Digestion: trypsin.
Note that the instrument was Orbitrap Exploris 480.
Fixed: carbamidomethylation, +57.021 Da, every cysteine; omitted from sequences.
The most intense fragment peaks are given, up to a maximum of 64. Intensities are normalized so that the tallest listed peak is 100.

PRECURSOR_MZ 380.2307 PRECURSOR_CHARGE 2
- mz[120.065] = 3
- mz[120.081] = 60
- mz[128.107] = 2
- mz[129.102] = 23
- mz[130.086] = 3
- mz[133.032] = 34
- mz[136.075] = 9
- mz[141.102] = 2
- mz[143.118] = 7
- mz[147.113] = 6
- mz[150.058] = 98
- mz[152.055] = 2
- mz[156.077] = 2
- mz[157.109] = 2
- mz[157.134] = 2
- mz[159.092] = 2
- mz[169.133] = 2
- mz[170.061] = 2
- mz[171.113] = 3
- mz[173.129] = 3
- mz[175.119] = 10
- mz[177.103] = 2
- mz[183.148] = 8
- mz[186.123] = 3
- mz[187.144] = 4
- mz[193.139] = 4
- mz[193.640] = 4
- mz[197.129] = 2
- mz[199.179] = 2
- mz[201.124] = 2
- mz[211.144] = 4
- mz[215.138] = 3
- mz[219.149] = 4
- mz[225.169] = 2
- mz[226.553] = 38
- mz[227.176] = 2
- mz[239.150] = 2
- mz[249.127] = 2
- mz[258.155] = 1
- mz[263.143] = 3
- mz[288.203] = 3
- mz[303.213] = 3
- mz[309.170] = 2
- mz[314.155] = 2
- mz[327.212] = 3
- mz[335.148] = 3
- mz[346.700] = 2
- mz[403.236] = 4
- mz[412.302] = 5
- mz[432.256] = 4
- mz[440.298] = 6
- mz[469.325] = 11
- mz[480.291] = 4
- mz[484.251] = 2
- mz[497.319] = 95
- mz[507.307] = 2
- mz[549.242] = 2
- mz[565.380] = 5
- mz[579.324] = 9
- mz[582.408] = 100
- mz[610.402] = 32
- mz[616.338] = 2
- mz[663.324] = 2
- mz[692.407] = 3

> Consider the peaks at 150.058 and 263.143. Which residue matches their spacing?
Gap: 113.085 | Match: leucine or isoleucine (L/I) | Residue mass: 113.084

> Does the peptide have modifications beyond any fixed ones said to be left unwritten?
No modification to report.

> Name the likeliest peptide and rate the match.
{"RIGLGIM": "85%", "another sequence or form": "15%"}

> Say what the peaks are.
150.06 is y1 | 263.14 is y2 | 327.21 is b3 | 412.30 is a4 | 440.30 is b4 | 469.33 is a5 | 480.29 is b5-NH3 | 497.32 is b5 | 582.41 is a6 | 610.40 is b6

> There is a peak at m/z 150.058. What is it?
m/z 150.058 is assigned as y1, that is, the last residue (M), charge 1+.

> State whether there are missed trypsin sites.
The sequence shows 1: after R1.

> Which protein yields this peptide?
Vitamin B12-dependent ribonucleotide reductase (Ferpe_0850, H9UBS3), residues 397 to 403.

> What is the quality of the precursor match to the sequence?
The error is -0.6 ppm relative to the theoretical m/z of 380.2309.